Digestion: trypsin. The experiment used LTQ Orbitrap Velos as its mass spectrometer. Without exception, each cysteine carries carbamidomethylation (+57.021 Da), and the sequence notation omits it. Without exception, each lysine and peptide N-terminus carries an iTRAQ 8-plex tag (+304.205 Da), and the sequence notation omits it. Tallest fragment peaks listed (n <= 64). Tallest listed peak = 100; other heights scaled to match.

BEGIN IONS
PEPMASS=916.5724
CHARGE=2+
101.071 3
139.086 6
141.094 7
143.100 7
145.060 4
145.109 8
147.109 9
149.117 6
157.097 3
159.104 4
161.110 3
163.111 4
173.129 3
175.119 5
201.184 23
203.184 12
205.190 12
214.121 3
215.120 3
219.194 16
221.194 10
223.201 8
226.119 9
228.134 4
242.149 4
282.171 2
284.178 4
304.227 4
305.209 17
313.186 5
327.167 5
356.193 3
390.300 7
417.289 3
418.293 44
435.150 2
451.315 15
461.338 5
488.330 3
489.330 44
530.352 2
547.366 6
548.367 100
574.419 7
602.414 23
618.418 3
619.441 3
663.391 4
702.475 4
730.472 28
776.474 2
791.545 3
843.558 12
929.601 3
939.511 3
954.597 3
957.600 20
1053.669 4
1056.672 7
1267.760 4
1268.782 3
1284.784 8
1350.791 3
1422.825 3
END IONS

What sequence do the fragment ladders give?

In neutral form, the 2+ precursor at m/z 916.5724 has a mass of 1831.130 Da.

Reading the y ions from the C-terminus, with water plus a proton (19.018) as the start:
y1 451.315: +432.297 = K(+304.21)
y2 548.367: +97.052 = P
y3 663.391: +115.024 = D
y4 776.474: +113.083 = L/I
Interval from the last y ion to the full peptide (MH+): 1055.66 = a stretch of undetermined residues

Here is the b series, read from the N-terminus and starting from a proton (1.007):
b1 418.293: +417.286 = L/I with the terminal +304.21
b2 489.330: +71.037 = A
b3 602.414: +113.084 = L/I
b4 730.472: +128.058 = Q
b5 843.558: +113.086 = L/I
b6 957.600: +114.042 = N
b7 1056.672: +99.072 = V
b9 1284.784: +228.112 = possibly D + L/I, or E + V, or M + P (order not shown)
Final b -> MH+ less water: 529.34 = possibly K(+304.21) + P (order not shown)

For the matched peptide, LALQLNVIDPK, the calculated mass is 1831.139 Da. The ladders do not distinguish L from I.

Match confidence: confident
Assigned peaks:
ion	m/z
Q immonium	101.071
int(LN)	228.134
int(LQ)	242.149
tag ion	305.209
int(ALQ)	313.186
int(QLN)	356.193
a1	390.300
b1	418.293
y1	451.315
a2	461.338
b2	489.330
y2	548.367
a3	574.419
b3	602.414
y3	663.391
a4	702.475
b4	730.472
y4	776.474
b5	843.558
a6	929.601
b6	957.600
b7	1056.672
b9-NH3	1267.760
b9	1284.784